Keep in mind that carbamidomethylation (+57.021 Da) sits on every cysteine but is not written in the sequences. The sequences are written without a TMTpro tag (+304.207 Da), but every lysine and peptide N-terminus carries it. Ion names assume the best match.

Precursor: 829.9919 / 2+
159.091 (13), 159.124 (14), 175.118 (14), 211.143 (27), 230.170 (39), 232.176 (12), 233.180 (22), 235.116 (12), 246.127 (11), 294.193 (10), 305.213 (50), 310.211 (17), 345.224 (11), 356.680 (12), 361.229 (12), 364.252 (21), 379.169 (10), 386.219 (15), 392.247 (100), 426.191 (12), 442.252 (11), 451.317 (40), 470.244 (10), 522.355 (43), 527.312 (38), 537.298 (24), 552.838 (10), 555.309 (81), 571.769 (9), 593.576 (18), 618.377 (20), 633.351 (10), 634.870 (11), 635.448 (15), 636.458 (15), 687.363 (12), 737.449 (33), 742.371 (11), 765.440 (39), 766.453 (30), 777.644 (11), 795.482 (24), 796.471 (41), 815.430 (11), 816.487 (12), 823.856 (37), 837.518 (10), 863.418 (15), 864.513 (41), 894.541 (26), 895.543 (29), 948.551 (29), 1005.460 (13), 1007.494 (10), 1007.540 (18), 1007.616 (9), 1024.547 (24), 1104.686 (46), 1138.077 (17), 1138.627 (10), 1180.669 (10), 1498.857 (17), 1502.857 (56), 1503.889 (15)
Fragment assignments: 451.32 (y1+ +K) | 522.36 (y2+ +A) | 635.45 (y3+ +I) | 795.48 (y4+ +C) | 894.54 (y5+ +V) | 1007.62 (y6+ +L) | 1104.69 (y7+ +P) | 552.84 (y7++) | 392.25 (b1+ +S) | 555.31 (b2+ +Y) | 765.44 (b4+ +PL) | 864.51 (b5+ +V) | 1024.55 (b6+ +C) | 537.30 (b2-H2O+) | 364.25 (a1+) | 527.31 (a2+) | 737.45 (a4+) | 211.14 (int PL) | 310.21 (int PLV) | 470.24 (int PLVC) | 305.21 (intact tag) | 895.54 (y5+ isotope)
Candidate peptides:
1. SYPLVCIAK (prob. 99%)
Modified residues: only the fixed ones | Calculated monoisotopic mass: 1657.9722 Da | Cleavages seen: 8 of 8 | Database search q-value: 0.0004 | Taxon: Homo sapiens

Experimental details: Sample source (organism): Homo sapiens. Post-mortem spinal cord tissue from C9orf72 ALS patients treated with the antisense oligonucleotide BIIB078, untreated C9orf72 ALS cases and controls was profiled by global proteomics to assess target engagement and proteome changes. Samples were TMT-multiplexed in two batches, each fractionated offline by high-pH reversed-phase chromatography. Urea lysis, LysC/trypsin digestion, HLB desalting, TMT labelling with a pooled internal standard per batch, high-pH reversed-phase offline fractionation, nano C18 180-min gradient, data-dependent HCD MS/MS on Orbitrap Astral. Conditions of this sample: run type: fraction series; material: spinal cord tissue; extract: high-pH reversed-phase peptide fraction; fraction: 28. The digest was prepared with trypsin. Spectra were acquired by HCD fragmentation; the instrument was Orbitrap Astral.